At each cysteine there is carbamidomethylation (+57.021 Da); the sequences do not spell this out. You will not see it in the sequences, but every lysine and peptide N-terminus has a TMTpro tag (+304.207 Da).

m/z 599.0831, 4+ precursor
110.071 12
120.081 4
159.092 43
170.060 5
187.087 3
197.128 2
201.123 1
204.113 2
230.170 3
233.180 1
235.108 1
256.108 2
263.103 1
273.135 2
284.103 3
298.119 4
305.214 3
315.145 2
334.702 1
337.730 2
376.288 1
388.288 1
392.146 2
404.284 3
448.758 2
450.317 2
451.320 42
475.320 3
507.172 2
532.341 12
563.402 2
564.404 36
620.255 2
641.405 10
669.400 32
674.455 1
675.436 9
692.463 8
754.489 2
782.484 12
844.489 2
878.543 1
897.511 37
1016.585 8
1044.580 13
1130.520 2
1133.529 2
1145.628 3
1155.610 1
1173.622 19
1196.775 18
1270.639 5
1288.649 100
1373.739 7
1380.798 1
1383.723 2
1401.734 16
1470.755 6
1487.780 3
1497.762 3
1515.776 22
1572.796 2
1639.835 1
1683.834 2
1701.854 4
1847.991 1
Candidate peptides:
1. VAGHIDFEDLNWQIK [confident]
Chemical formula: C98[13C]14H171N23[15N]4O30
Calculated mass: 2392.3036 Da
Explained intensity: 87%
Bond coverage: 14 of 14
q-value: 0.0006
Residues whose order the peaks leave open: none
Fragment ions: {"1288.649": "b9", "159.092": "imm W", "451.320": "y1", "897.511": "b6", "564.404": "y2", "669.400": "b4", "1515.776": "b11", "1173.622": "b8", "1401.734": "b10", "1044.580": "b7", "110.071": "imm H", "782.484": "b5", "532.341": "b3", "641.405": "a4", "675.436": "y3-NH3", "692.463": "y3", "1016.585": "a7", "1373.739": "a10", "1270.639": "b9-H2O", "1701.854": "b12", "120.081": "imm F", "404.284": "b1", "1487.780": "a11", "1497.762": "b11-H2O", "305.214": "tag ion", "1145.628": "a8", "475.320": "b2", "392.146": "internal-DFE", "754.489": "a5", "507.172": "internal-DFED", "315.145": "internal-WQ", "1683.834": "b12-H2O", "1383.723": "b10-H2O", "235.108": "internal-DF-CO", "263.103": "internal-DF", "674.455": "y3-H2O", "376.288": "a1", "1155.610": "b8-H2O", "878.543": "y4"}

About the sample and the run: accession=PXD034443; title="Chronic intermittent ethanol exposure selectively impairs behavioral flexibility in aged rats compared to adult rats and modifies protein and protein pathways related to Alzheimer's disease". In terms of species, the sample is from Rattus norvegicus. Experimental condition: material: hippocampus; time: young adult (8 weeks old at start); tmt mix: ethanol gavage and water gavage rats; fraction: 5. The protease used was trypsin. Instrument for these spectra: Q Exactive HF.